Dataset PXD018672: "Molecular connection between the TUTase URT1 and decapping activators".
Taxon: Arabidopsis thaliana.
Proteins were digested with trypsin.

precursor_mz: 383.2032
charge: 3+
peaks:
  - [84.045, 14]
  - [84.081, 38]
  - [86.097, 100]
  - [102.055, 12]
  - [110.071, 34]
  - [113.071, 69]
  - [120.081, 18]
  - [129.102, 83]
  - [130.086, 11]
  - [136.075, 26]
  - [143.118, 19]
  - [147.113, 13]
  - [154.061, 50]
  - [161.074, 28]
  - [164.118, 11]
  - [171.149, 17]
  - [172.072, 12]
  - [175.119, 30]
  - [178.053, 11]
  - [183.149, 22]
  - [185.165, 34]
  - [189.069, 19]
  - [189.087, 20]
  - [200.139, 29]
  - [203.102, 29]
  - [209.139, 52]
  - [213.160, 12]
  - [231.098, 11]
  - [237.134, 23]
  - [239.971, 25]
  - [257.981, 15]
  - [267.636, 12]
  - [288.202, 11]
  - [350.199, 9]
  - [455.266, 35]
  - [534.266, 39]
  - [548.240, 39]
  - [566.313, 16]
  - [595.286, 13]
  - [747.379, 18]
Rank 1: GMVIAKPGSC(+57.02)K
How sure: good, 90%
Theoretical neutral mass: 1146.5889 Da
Observed mass: 1146.588 Da
Fragment ions:
  147.113 y1
  548.240 y5
  747.379 y7
  189.069 b2
  129.102 y1-H2O
  130.086 y1-NH3
  161.074 a2
  84.081 imm K-NH3
  86.097 imm L/I